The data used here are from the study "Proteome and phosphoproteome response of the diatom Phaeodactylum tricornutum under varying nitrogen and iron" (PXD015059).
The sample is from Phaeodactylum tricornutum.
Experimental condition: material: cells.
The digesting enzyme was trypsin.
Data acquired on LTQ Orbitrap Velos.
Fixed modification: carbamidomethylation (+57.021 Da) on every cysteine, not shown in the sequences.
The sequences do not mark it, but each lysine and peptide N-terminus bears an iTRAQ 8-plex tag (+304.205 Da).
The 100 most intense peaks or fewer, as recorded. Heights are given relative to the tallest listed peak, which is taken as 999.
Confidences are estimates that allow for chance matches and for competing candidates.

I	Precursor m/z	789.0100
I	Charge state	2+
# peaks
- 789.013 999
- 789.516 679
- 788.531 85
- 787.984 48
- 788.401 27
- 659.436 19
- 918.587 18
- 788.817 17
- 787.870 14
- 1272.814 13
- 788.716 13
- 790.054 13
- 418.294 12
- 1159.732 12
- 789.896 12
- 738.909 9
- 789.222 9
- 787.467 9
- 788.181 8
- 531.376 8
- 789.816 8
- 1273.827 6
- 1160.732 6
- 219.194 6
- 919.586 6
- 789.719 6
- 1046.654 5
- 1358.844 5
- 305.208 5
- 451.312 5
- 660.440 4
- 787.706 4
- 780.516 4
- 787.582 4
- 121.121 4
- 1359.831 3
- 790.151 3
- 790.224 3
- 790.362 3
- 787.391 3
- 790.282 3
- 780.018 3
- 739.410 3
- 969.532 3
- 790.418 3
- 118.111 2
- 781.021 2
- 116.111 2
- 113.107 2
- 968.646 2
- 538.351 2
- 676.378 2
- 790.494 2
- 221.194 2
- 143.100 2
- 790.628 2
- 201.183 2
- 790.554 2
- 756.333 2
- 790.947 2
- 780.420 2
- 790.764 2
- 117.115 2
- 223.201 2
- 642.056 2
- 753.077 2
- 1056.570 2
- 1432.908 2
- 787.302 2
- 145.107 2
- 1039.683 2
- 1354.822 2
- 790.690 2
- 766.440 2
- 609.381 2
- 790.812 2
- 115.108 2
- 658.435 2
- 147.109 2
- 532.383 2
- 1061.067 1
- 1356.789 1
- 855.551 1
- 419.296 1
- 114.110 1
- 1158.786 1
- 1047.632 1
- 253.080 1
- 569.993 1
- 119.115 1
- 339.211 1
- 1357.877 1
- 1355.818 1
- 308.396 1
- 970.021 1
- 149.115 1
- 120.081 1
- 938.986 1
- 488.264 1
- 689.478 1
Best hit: ILQPVLASK [very strong, 99%]
Modified residues: only the fixed ones
Chemical formula: C59[13C]14H129N17[15N]2O18
Calculated mass: 1576.0173 Da
Explained intensity: 81%
Cleavages seen: 7 of 8
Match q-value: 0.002
From protein: CCT-theta (PTTT1_LOCUS34590, A0A8J9S9C1)
Protein positions: 148-156
Precursor neutral mass: 1576.005 Da
Residues the ladder does not order: P4-V5
Fragment assignments:
- reporter ion, 113.107
- reporter ion, 114.110
- reporter ion, 115.108
- reporter ion, 116.111
- reporter ion, 117.115
- reporter ion, 118.111
- reporter ion, 119.115
- reporter ion, 121.121
- b1, 418.294
- b1 M+1, 419.296
- y1, 451.312
- b2, 531.376
- b2 M+1, 532.383
- y2, 538.351
- y3, 609.381
- b3, 659.436
- b3 M+1, 660.440
- prec-H2O 2+, 780.018
- prec-NH3 2+, 780.516
- prec-NH3 2+ M+1, 781.021
- prec 2+, 789.013
- prec 2+ M+1, 789.516
- b5, 855.551
- y6, 918.587
- y6 M+1, 919.586
- b6, 968.646
- b7, 1039.683
- y7, 1046.654
- y8, 1159.732
- y8 M+1, 1160.732